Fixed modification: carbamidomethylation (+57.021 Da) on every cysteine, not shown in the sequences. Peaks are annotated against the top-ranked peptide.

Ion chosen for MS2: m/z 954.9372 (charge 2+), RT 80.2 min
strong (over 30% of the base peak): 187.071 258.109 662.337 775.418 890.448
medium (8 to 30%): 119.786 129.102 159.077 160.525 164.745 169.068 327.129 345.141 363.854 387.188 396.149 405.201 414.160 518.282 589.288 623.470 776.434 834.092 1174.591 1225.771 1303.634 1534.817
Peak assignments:
405.201 y3 +EEK
518.282 y4 +L
662.337 y6 +GS
775.418 y7 +L
890.448 y8 +N(+0.98)
1174.591 y11 +GNL
1303.634 y12 +E
187.071 b2 +DA
258.109 b3 +A
345.141 b4 +S
129.102 y1-H2O
387.188 y3-H2O
327.129 b4-H2O
414.160 b5-H2O
159.077 a2
What it could be:
* DAASSSSEGNLN(+0.98)LGSLEEK (0.98)
Monoisotopic mass: 1907.8596 Da
Bond coverage: 10 of 18
Observed mass: 1907.860 Da
Stretches of unproven order: D1-A2, G9-L11, G14-S15, E17-K19

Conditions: Sample source (organism): Homo sapiens. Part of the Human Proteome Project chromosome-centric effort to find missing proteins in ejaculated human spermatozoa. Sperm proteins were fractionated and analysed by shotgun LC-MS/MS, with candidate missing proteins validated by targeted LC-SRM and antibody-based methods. Enzyme: trypsin. For these spectra the fragmentation method was HCD.